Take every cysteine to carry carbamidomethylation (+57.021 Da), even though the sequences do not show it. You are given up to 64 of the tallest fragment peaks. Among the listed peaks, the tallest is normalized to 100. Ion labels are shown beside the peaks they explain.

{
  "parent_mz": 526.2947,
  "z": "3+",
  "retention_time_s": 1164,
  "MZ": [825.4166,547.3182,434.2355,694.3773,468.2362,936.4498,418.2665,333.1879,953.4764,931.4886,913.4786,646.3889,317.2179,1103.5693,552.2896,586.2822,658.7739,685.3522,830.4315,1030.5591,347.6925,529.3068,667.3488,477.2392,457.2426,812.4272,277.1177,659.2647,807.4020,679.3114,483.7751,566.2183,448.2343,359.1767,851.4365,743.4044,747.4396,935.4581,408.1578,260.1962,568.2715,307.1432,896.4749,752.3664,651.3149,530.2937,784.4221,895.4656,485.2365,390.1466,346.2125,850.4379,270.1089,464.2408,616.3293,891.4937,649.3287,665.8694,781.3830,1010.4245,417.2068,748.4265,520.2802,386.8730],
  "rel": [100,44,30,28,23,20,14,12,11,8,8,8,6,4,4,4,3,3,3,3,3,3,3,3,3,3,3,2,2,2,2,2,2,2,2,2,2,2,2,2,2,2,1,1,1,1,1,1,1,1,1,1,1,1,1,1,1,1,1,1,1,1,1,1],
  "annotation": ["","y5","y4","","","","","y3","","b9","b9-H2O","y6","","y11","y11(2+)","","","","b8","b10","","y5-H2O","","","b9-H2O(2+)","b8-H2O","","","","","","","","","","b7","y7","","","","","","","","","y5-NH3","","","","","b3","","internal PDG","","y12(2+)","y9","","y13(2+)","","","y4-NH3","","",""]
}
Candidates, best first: {"FVVKPDGSTVLTGTR": "99%"}
Monoisotopic mass: 1575.8621 Da; Mass error: +0.1 ppm; Measured neutral mass: 1575.862 Da; Residues whose order the peaks leave open: F1-V2, P5-D6, G13-R15
Likely co-fragmented peptide: VQMFETGIK, 2+, precursor 526.78. Ions: y2 260.1962, y3 317.2179, b3 359.1767, y4 418.2665, y6 694.3773, y7 825.4166, y8 953.4764

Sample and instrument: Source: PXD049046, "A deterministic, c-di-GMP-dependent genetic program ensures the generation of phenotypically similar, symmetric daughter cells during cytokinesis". Sample: Myxococcus xanthus. Conditions of this sample: material: cells; treatment: biotin 100 µM and cephalexin 35 µg/ml; time: 4 h; medium: 1% CTT liquid medium; extract: streptavidin enrichment of biotinylated proteins, on-bead tryptic digest. Enzymatic digestion was performed using trypsin. Fragmentation: HCD; instrument: Orbitrap Exploris 480.